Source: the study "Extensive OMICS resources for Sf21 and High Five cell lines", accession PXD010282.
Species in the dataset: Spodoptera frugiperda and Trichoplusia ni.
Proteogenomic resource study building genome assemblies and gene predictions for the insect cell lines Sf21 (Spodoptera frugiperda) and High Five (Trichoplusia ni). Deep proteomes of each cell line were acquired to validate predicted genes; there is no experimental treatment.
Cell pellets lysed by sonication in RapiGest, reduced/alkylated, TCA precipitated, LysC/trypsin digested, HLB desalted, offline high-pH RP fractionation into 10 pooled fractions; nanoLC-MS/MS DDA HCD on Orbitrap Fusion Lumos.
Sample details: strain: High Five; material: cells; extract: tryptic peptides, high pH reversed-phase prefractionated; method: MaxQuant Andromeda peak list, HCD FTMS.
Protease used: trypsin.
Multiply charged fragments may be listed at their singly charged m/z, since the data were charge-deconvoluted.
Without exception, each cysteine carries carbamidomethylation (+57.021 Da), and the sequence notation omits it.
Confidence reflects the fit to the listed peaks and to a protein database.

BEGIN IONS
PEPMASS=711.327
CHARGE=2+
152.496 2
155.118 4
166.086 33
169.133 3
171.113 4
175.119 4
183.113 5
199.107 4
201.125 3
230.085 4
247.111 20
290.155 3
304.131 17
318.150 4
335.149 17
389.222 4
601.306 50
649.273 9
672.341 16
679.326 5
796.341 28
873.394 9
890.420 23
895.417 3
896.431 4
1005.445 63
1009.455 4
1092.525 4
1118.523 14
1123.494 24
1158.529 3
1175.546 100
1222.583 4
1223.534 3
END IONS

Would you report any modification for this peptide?
Yes. Reportable: oxidation on M2 and dioxidation on W6.

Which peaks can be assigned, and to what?
175.119 = y1 +R; 601.306 = y5; 672.341 = y6 +A; 890.420 = y7 +W(diox); 1005.445 = y8 +D; 1118.523 = y9 +I; 1175.546 = y10 +G; 247.111 = b2 +VM(ox); 304.131 = b3 +G; 873.394 = y7-NH3; 1158.529 = y10-NH3; 183.113 = b2-CH4SO; 679.326 = p-CH4SO++; 171.113 = int. GI; 318.150 = int. M(ox)GI

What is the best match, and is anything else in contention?
VM(ox)GIDW(diox)APNTNR (very likely, 90%)